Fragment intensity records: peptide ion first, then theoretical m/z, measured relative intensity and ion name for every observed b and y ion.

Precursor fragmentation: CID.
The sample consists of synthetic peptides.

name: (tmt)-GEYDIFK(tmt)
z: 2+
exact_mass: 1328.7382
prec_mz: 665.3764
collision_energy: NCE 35
peaks:
  - [287.192, 40, "b1+"]
  - [376.276, 220, "y1+"]
  - [416.234, 200, "b2+"]
  - [522.284, 10, "y6++"]
  - [523.344, 210, "y2+"]
  - [579.298, 90, "b3+"]
  - [636.428, 859, "y3+"]
  - [694.325, 999, "b4+"]
  - [751.455, 120, "y4+"]
  - [807.409, 160, "b5+"]
  - [914.518, 200, "y5+"]
  - [954.477, 140, "b6+"]
  - [1043.561, 30, "y6+"]

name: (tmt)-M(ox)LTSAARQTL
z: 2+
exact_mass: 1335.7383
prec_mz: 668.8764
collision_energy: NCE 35
peaks:
  - [233.150, 64, "y2+"]
  - [330.195, 64, "y6++"]
  - [361.208, 64, "y3+"]
  - [373.711, 48, "y7++"]
  - [377.206, 354, "b1+"]
  - [424.235, 32, "y8++"]
  - [480.777, 64, "y9++"]
  - [488.776, 838, "b7++"]
  - [490.290, 354, "b2+"]
  - [517.309, 161, "y4+"]
  - [552.805, 274, "b8++"]
  - [588.346, 161, "y5+"]
  - [591.337, 274, "b3+"]
  - [603.329, 999, "b9++"]
  - [659.383, 709, "y6+"]
  - [678.369, 81, "b4+"]
  - [746.416, 564, "y7+"]
  - [749.406, 258, "b5+"]
  - [820.444, 354, "b6+"]
  - [847.463, 580, "y8+"]
  - [960.547, 774, "y9+"]
  - [976.545, 113, "b7+"]
  - [1104.603, 48, "b8+"]

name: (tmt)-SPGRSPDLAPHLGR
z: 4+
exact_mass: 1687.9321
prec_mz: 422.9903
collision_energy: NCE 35
peaks:
  - [175.119, 10, "y1+"]
  - [232.140, 70, "y2+"]
  - [241.645, 110, "y4++"]
  - [290.172, 909, "y5++"]
  - [314.192, 50, "b4++"]
  - [317.202, 20, "b1+"]
  - [325.690, 50, "y6++"]
  - [345.224, 300, "y3+"]
  - [357.708, 30, "b5++"]
  - [382.232, 490, "y7++"]
  - [406.235, 20, "b6++"]
  - [414.255, 70, "b2+"]
  - [439.746, 130, "y8++"]
  - [448.912, 180, "b11+++"]
  - [458.253, 20, "y13+++"]
  - [463.748, 999, "b7++"]
  - [482.283, 160, "y4+"]
  - [486.607, 30, "b12+++"]
  - [488.272, 30, "y9++"]
  - [520.290, 559, "b8++"]
  - [531.788, 30, "y10++"]
  - [555.809, 729, "b9++"]
  - [579.336, 310, "y5+"]
  - [604.335, 100, "b10++"]
  - [650.373, 10, "y6+"]
  - [672.865, 40, "b11++"]

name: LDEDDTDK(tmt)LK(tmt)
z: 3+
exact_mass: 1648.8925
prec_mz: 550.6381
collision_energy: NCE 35
peaks:
  - [229.118, 178, "b2+"]
  - [245.184, 55, "y2++"]
  - [358.161, 110, "b3+"]
  - [376.276, 999, "y1+"]
  - [423.812, 506, "y3++"]
  - [473.188, 178, "b4+"]
  - [481.326, 370, "y4++"]
  - [489.360, 630, "y2+"]
  - [531.850, 972, "y5++"]
  - [581.277, 479, "b8++"]
  - [588.215, 123, "b5+"]
  - [589.363, 356, "y6++"]
  - [637.819, 575, "b9++"]
  - [646.877, 657, "y7++"]
  - [689.262, 96, "b6+"]
  - [711.398, 917, "y8++"]
  - [768.911, 260, "y9++"]
  - [804.289, 123, "b7+"]

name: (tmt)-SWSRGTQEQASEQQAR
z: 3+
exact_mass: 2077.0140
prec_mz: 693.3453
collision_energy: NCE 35
peaks:
  - [246.156, 20, "y2+"]
  - [317.202, 40, "b1+"]
  - [359.678, 10, "y6++"]
  - [373.711, 50, "b4++"]
  - [374.215, 60, "y3+"]
  - [452.746, 20, "b6++"]
  - [502.273, 290, "y4+"]
  - [503.282, 170, "b2+"]
  - [516.775, 100, "b7++"]
  - [581.296, 420, "b8++"]
  - [590.314, 120, "b3+"]
  - [631.316, 180, "y5+"]
  - [645.325, 340, "b9++"]
  - [666.811, 80, "y12++"]
  - [680.844, 110, "b10++"]
  - [718.348, 280, "y6+"]
  - [724.360, 230, "b11++"]
  - [744.861, 20, "y13++"]
  - [746.415, 10, "b4+"]
  - [789.385, 999, "y7+"]
  - [852.911, 350, "b13++"]
  - [881.417, 160, "y15++"]
  - [904.484, 30, "b6+"]
  - [917.444, 609, "y8+"]
  - [952.458, 330, "b15++"]
  - [1046.486, 100, "y9+"]
  - [1161.585, 30, "b8+"]
  - [1174.545, 20, "y10+"]
  - [1275.592, 20, "y11+"]
  - [1332.614, 50, "y12+"]

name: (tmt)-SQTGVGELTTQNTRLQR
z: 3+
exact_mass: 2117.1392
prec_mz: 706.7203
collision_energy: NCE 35
peaks:
  - [303.178, 26, "y2+"]
  - [317.202, 52, "b1+"]
  - [394.230, 26, "y6++"]
  - [416.262, 104, "y3+"]
  - [445.261, 117, "b2+"]
  - [458.260, 26, "y7++"]
  - [508.783, 39, "y8++"]
  - [546.308, 91, "b3+"]
  - [559.307, 52, "y9++"]
  - [572.363, 13, "y4+"]
  - [603.330, 337, "b4+"]
  - [615.849, 726, "y10++"]
  - [673.410, 39, "y5+"]
  - [680.371, 91, "y11++"]
  - [702.398, 26, "b5+"]
  - [758.416, 52, "y13++"]
  - [759.420, 195, "b6+"]
  - [787.453, 234, "y6+"]
  - [837.450, 246, "y15++"]
  - [851.950, 350, "b14++"]
  - [888.462, 661, "b7+"]
  - [901.479, 182, "y16++"]
  - [908.492, 156, "b15++"]
  - [915.512, 26, "y7+"]
  - [972.521, 999, "b16++"]
  - [1001.547, 169, "b8+"]
  - [1016.560, 13, "y8+"]
  - [1102.594, 65, "b9+"]
  - [1203.642, 39, "b10+"]
  - [1331.700, 26, "b11+"]

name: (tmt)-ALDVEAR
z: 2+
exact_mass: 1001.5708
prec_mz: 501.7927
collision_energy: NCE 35
peaks:
  - [175.119, 190, "y1+"]
  - [246.156, 470, "y2+"]
  - [301.207, 70, "b1+"]
  - [351.693, 40, "y6++"]
  - [375.199, 10, "y3+"]
  - [414.291, 90, "b2+"]
  - [474.267, 849, "y4+"]
  - [529.318, 999, "b3+"]
  - [589.294, 80, "y5+"]
  - [628.387, 170, "b4+"]
  - [702.378, 110, "y6+"]
  - [757.429, 799, "b5+"]
  - [828.466, 260, "b6+"]

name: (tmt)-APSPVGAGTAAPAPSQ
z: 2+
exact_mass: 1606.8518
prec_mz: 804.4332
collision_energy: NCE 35
peaks:
  - [234.108, 20, "y2+"]
  - [301.207, 10, "b1+"]
  - [331.161, 390, "y3+"]
  - [402.198, 20, "y4+"]
  - [485.292, 30, "b3+"]
  - [499.251, 669, "y5+"]
  - [570.288, 390, "y6+"]
  - [641.325, 50, "y7+"]
  - [681.413, 80, "b5+"]
  - [738.435, 30, "b6+"]
  - [742.373, 10, "y8+"]
  - [866.493, 10, "b8+"]
  - [870.432, 10, "y10+"]
  - [927.453, 70, "y11+"]
  - [967.541, 60, "b9+"]
  - [1038.578, 430, "b10+"]
  - [1109.615, 999, "b11+"]
  - [1123.574, 30, "y13+"]
  - [1206.668, 10, "b12+"]
  - [1277.705, 430, "b13+"]
  - [1307.659, 20, "y15+"]
  - [1461.790, 20, "b15+"]

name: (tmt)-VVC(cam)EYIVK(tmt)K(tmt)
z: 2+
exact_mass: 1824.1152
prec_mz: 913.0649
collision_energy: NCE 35
peaks:
  - [329.239, 330, "b1+"]
  - [376.276, 350, "y1+"]
  - [428.307, 340, "b2+"]
  - [473.347, 100, "y4++"]
  - [554.878, 20, "y5++"]
  - [588.338, 190, "b3+"]
  - [619.400, 20, "y6++"]
  - [699.415, 270, "y7++"]
  - [717.380, 390, "b4+"]
  - [725.431, 460, "b8++"]
  - [733.534, 999, "y2+"]
  - [748.949, 500, "y8++"]
  - [832.602, 629, "y3+"]
  - [880.444, 569, "b5+"]
  - [945.686, 230, "y4+"]
  - [993.528, 629, "b6+"]
  - [1092.596, 450, "b7+"]
  - [1108.749, 739, "y5+"]
  - [1237.792, 140, "y6+"]
  - [1397.823, 500, "y7+"]
  - [1449.854, 310, "b8+"]
  - [1496.891, 450, "y8+"]

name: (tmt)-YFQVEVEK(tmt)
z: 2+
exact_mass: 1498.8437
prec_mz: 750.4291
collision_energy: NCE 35
peaks:
  - [376.276, 619, "y1+"]
  - [393.234, 639, "b1+"]
  - [505.318, 509, "y2+"]
  - [540.302, 519, "b2+"]
  - [604.387, 749, "y3+"]
  - [668.361, 999, "b3+"]
  - [733.429, 819, "y4+"]
  - [767.429, 460, "b4+"]
  - [832.498, 749, "y5+"]
  - [896.472, 839, "b5+"]
  - [960.556, 420, "y6+"]
  - [995.540, 410, "b6+"]
  - [1107.625, 969, "y7+"]
  - [1124.583, 529, "b7+"]

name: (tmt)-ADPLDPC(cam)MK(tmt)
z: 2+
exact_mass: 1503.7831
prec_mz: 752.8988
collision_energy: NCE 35
peaks:
  - [301.207, 50, "b1+"]
  - [376.276, 60, "y1+"]
  - [416.234, 539, "b2+"]
  - [507.316, 40, "y2+"]
  - [626.371, 30, "b4+"]
  - [667.347, 20, "y3+"]
  - [741.398, 569, "b5+"]
  - [764.400, 999, "y4+"]
  - [879.427, 30, "y5+"]
  - [1089.563, 440, "y7+"]
  - [1129.522, 20, "b8+"]
  - [1204.590, 20, "y8+"]

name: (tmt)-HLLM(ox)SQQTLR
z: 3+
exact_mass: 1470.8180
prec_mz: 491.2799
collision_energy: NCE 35
peaks:
  - [175.119, 60, "y1+"]
  - [240.660, 50, "b2++"]
  - [288.203, 60, "y2+"]
  - [297.202, 290, "b3++"]
  - [366.704, 60, "y6++"]
  - [367.229, 190, "b1+"]
  - [370.720, 999, "b4++"]
  - [389.251, 180, "y3+"]
  - [414.236, 110, "b5++"]
  - [440.221, 330, "y7++"]
  - [478.265, 260, "b6++"]
  - [480.313, 559, "b2+"]
  - [517.309, 370, "y4+"]
  - [542.295, 160, "b7++"]
  - [553.305, 50, "y9++"]
  - [592.818, 60, "b8++"]
  - [593.397, 460, "b3+"]
  - [645.368, 140, "y5+"]
  - [649.360, 60, "b9++"]
  - [732.400, 470, "y6+"]
  - [740.433, 80, "b4+"]
  - [827.465, 20, "b5+"]
  - [879.435, 180, "y7+"]
  - [955.523, 20, "b6+"]

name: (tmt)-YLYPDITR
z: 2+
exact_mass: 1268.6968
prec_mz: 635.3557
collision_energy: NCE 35
peaks:
  - [276.167, 20, "y2+"]
  - [389.251, 779, "y3+"]
  - [393.234, 190, "b1+"]
  - [504.278, 20, "y4+"]
  - [506.318, 240, "b2+"]
  - [601.330, 130, "y5+"]
  - [669.381, 370, "b3+"]
  - [764.394, 150, "y6+"]
  - [877.478, 210, "y7+"]
  - [881.461, 999, "b5+"]
  - [994.545, 100, "b6+"]
  - [1095.592, 80, "b7+"]